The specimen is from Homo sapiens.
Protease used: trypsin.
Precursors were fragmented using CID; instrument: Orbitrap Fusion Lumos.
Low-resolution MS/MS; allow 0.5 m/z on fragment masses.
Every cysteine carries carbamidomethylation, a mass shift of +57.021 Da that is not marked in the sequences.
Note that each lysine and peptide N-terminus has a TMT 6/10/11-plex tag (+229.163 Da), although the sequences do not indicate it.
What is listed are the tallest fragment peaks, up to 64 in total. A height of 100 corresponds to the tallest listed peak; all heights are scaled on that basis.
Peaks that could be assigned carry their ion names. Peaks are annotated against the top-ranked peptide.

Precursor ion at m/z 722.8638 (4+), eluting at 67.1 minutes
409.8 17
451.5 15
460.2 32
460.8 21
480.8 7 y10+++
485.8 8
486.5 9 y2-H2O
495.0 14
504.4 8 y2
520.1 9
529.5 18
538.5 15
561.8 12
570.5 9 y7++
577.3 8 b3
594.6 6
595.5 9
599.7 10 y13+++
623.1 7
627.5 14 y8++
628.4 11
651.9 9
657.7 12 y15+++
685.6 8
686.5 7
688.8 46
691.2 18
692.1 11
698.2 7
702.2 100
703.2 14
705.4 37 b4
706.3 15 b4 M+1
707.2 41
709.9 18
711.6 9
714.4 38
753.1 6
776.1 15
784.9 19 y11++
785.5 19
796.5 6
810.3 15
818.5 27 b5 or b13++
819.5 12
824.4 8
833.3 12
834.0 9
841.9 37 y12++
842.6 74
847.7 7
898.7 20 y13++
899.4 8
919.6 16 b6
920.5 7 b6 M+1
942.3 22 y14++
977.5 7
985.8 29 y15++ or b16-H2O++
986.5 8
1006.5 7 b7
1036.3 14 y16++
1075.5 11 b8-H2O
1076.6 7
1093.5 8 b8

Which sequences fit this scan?
- SMEQLTSSLNEGENTHM[Oxidation]IHQK (prob. 99%)

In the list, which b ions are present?
b3, b4, b6, b7 and b8.

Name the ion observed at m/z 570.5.
The peak at m/z 570.5 belongs to y7++, i.e. the last 7 residues (THMIHQK), charge 2+.

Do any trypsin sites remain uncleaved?
Zero.

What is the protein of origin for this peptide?
Elongation factor-like GTPase 1 (EFL1, Q7Z2Z2), residues 775 to 795.